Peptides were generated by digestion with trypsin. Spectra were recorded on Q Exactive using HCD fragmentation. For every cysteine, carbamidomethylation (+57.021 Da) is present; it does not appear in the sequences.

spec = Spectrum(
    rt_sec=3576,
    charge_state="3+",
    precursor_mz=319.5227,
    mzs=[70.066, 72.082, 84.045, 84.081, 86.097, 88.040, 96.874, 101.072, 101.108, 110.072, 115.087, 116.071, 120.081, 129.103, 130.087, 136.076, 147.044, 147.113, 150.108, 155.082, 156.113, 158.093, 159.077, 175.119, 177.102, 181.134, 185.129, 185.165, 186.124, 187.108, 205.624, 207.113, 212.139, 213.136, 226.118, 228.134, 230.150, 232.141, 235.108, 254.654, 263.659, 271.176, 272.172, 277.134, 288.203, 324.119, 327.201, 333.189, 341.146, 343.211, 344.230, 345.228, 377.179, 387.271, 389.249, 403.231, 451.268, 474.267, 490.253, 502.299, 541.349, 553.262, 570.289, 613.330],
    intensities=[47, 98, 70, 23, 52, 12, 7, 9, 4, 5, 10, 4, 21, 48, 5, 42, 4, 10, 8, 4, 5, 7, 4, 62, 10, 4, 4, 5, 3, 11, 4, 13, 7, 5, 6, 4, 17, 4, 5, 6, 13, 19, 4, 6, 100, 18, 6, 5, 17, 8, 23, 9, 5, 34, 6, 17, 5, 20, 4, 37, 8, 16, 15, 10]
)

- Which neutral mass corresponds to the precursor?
  In daltons, 955.546, from (m/z − 1.00728) × 3.

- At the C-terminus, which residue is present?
  Arginine, R.

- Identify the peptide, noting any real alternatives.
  {"KTPQDVLR": "99%"}

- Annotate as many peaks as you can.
  imm(P) = 70.066; imm(V) = 72.082; imm(Q-NH3) = 84.045; imm(K-NH3) = 84.081; imm(L/I) = 86.097; imm(D) = 88.040; imm(Q) = 101.072; a1 = 101.108; y1-NH3 = 158.093; y1 = 175.119; b2-H2O = 212.139; internal-PQ = 226.118; b4^2 = 228.134; b2 = 230.150; y2-NH3 = 271.176; b5-NH3^2 = 277.134; y2 = 288.203; b3 = 327.201; internal-PQD = 341.146; y3 = 387.271; y4 = 502.299; b5-NH3 = 553.262; b5 = 570.289; y5-NH3 = 613.330

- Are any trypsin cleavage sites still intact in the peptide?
  1 altogether: after K1.